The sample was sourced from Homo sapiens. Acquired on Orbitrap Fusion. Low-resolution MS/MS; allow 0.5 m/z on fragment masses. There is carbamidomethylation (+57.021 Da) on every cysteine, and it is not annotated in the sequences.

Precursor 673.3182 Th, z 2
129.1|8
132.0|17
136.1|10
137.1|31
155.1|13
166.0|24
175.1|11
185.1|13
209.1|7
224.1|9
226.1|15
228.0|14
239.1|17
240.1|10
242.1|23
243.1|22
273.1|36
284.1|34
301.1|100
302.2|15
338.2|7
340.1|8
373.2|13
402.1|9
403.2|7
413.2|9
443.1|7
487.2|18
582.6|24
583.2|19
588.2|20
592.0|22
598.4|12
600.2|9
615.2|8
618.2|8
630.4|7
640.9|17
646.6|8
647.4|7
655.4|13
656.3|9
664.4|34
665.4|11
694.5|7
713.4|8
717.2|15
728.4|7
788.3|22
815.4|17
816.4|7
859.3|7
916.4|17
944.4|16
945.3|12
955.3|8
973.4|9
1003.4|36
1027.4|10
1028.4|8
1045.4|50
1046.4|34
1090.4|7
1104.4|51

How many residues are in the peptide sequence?
It has 11 residues.

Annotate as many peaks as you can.
301.1 → b2
1104.4 → b9
1045.4 → y9
273.1 → a2
664.4 → parent-H2O(2+)
1046.4 → y9 isotope
137.1 → y1-H2O
242.1 → y2
592.0 → y10(2+)
487.2 → y4
815.4 → y7
944.4 → y8
373.2 → y3
155.1 → y1
945.3 → y8 isotope
1027.4 → y9-H2O
402.1 → b3
224.1 → y2-H2O
973.4 → b8
600.2 → b5-H2O
955.3 → b8-H2O
713.4 → b6-H2O
615.2 → y5
618.2 → b5
728.4 → y6
816.4 → y7 isotope
859.3 → b7

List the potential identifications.
YHTESLQNMSK(+8)
Certainty: 99%

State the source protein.
Protein HEXIM1 (HEXIM1, O94992), residues 274 to 284.

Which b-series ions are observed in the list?
b2, b3, b5, b7, b8 and b9.